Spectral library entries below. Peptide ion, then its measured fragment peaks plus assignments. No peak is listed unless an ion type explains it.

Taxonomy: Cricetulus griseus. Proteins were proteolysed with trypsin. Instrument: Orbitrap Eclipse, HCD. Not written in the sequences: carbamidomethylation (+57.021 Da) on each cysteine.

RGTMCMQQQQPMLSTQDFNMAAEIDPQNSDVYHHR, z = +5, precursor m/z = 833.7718
175.119 155 y1
201.087 62 AE internal
201.106 72 PM-CO internal
229.101 120 PM internal
257.125 133 QQ internal
260.107 99 MQ internal
312.179 122 y2
418.200 61 y10+++
433.178 81 b7++
446.219 79 b4
449.238 108 y3
497.208 94 b8++
561.238 200 b9++
569.752 84 y9-NH3++
606.251 189 b5
612.301 92 y4
616.757 76 b10-NH3++
625.267 326 b10++
626.796 999 y10++
684.310 192 y11++
711.368 96 y5
737.291 230 b6
739.309 78 b12++
740.851 181 y12++
795.858 65 b13++
796.364 117 b13++ M+1
805.373 245 y13++
840.891 630 y14++
865.349 311 b7
876.410 552 y15++
913.430 75 y7
941.931 174 y16++
972.773 104 y25+++
973.109 252 y25+++ M+1
993.408 215 b8
998.951 155 y17++
1011.437 93 b17++
1027.474 82 y8
1121.469 192 b9
1249.525 437 b10
1252.579 366 y10
1367.610 105 y11
1590.698 69 b13
Confidence: 99%

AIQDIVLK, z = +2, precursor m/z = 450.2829
101.071 173 imm(Q)
129.102 398 y1-H2O
130.086 201 y1-NH3
147.113 441 y1
157.134 999 a2
185.129 200 b2
260.197 187 y2
349.216 113 y6-H2O++
357.177 160 IQD internal
359.266 158 y3
456.246 142 QDIV internal
472.350 104 y4
587.377 192 y5
697.425 102 y6-H2O
698.410 261 y6-NH3
715.435 666 y6
Confidence: 99%

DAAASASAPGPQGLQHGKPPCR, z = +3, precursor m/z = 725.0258
159.076 60 a2
175.119 29 y1
187.071 128 b2
230.114 18 a3
258.109 249 b3
283.140 24 GPQ internal
301.151 16 a4
329.146 85 b4
380.193 17 PGPQ internal
398.168 143 b5-H2O
416.178 47 b5
469.205 67 b6-H2O
487.215 29 b6
529.256 240 y4
556.237 43 b7-H2O
574.248 24 b7
627.274 32 b8-H2O
687.857 64 y12++
714.372 48 y6
716.367 67 y13++
756.384 41 y14-NH3++
764.894 999 y14++
800.413 146 y15++
843.928 232 y16++
851.431 44 y7
870.440 15 y17-H2O++
879.447 144 y17++
913.956 17 y18-H2O++
914.457 21 y18-NH3++
922.962 262 y18++
949.977 15 y19-NH3++
958.481 87 y19++
979.489 29 y8
993.998 18 y20++
1006.463 19 b12-H2O
1149.595 34 y10
1528.780 26 y14
Confidence: 99%